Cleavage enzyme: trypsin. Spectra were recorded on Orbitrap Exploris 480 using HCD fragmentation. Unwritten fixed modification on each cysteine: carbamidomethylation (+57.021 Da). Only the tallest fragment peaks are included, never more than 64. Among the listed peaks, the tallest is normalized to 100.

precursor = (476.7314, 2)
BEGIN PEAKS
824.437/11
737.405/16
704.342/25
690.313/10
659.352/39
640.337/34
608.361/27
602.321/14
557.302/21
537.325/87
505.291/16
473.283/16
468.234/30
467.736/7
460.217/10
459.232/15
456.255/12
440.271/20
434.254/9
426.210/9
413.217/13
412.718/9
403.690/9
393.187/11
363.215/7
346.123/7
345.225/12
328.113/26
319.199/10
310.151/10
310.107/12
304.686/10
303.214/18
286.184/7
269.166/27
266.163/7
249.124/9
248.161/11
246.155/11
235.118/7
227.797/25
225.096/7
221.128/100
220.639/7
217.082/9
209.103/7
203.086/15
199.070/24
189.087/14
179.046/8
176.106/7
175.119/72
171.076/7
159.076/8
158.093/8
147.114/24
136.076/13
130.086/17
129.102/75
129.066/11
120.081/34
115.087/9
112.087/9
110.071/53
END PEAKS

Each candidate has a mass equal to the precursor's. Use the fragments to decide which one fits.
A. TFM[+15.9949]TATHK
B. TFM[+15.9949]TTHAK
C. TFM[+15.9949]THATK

Best fit: C

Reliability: confident
Fragment ions:
147.114 y1
248.161 y2
319.199 y3
456.255 y4
557.302 y5
704.342 y6
426.210 y7^2
249.124 b2
129.102 y1-H2O
130.086 y1-NH3
221.128 a2
310.151 THA internal
110.071 immonium H
120.081 immonium F